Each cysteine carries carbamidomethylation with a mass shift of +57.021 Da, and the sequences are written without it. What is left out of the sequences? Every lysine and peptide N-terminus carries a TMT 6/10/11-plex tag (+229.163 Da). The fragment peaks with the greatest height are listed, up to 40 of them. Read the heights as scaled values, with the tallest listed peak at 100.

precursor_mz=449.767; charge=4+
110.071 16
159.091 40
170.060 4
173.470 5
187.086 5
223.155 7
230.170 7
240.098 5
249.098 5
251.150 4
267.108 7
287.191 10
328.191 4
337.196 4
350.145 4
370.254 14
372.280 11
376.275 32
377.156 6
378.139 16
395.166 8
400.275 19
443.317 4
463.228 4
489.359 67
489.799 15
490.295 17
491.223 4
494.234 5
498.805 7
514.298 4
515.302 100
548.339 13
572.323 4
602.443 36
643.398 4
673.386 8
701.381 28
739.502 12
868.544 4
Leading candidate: GIDWVQEHILK
Probability correct: 99%
Modified residues: only the fixed ones
Chemical formula: C78[13C]8H136N18[15N]2O21
Calculated mass: 1795.0398 Da
Backbone bonds with an ion: 10 of 10
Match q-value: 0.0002
From protein: Uncharacterized protein (CTHT_0035080, G0S6P1)
Stretches of unproven order: none
Fragment ions: imm(H) = 110.071; imm(W) = 159.091; internal-HI-CO = 223.155; intact tag = 230.170; internal-EH-H2O = 249.098; internal-HI = 251.150; internal-EH = 267.108; b1 = 287.191; y4 2+ = 370.254; a2 = 372.280; y1 = 376.275; internal-QEH-H2O = 377.156; internal-QEH = 395.166; b2 = 400.275; y2 = 489.359; y6-H2O 2+ = 489.799; y6-NH3 2+ = 490.295; internal-VQEH = 494.234; y6 2+ = 498.805; b3 = 515.302; y7 2+ = 548.339; y3 = 602.443; a4 = 673.386; b4 = 701.381; y4 = 739.502; y5 = 868.544

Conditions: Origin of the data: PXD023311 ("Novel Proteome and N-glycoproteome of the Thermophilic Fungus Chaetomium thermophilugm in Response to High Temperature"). Organism of origin: Thermochaetoides thermophila. Recorded for this sample: strain: CGMCC 3.17990; material: mycelium; medium: CCM medium; time: 3 days growth; temperature: 30, 50 and 55 °C mixed in one TMT set; fraction: 9. Protease for the digest: trypsin. Instrument: Q Exactive Plus (fragmentation by HCD).